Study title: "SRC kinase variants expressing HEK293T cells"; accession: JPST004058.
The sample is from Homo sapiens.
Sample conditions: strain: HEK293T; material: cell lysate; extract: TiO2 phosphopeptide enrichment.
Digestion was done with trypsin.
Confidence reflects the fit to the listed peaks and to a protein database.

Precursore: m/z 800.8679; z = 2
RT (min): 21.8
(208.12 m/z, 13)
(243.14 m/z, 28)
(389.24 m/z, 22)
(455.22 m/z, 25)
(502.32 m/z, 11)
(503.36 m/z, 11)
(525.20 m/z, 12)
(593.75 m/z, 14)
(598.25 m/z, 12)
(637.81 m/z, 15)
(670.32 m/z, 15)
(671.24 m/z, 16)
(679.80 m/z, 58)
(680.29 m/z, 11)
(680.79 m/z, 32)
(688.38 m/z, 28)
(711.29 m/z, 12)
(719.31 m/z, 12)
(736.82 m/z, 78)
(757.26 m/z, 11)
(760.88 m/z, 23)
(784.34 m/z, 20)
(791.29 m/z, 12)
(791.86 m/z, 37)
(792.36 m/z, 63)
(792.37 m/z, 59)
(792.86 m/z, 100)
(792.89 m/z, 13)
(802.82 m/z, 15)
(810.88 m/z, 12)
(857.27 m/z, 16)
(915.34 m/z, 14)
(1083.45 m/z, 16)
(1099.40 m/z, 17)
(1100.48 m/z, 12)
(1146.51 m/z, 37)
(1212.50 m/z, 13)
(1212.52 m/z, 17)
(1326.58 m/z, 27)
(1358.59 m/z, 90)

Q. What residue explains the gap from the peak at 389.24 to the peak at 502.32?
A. Delta = 113.08; match: leucine or isoleucine (L/I) (residue mass 113.08).

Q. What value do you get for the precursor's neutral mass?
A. First m/z − 1.00728, then × 2: 1599.721 Da.

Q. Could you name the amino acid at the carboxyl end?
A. Lysine (K)

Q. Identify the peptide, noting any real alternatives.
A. KNPDSQY(+79.97)GELIEK
Match probability: 0.99

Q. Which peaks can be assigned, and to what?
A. prec-NH3++ isotope at 792.86, y11 at 1358.59, y12++ at 736.82, prec-NH3++ at 792.36, y11++ at 679.80, prec-H2O++ at 791.86, y9 at 1146.51, y6 at 688.38, b2 at 243.14, b4 at 455.22, y3 at 389.24, b9 at 1099.40, b6 at 670.32, b10 at 1212.50, b12-NH3++ at 719.31, y4 at 502.32

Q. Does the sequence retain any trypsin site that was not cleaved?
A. Missed cleavage count: 1; located after K1.

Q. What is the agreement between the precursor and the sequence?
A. A theoretical m/z of 800.8664 puts the error at +1.9 ppm.

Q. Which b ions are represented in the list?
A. b2, b4, b6, b9 and b10.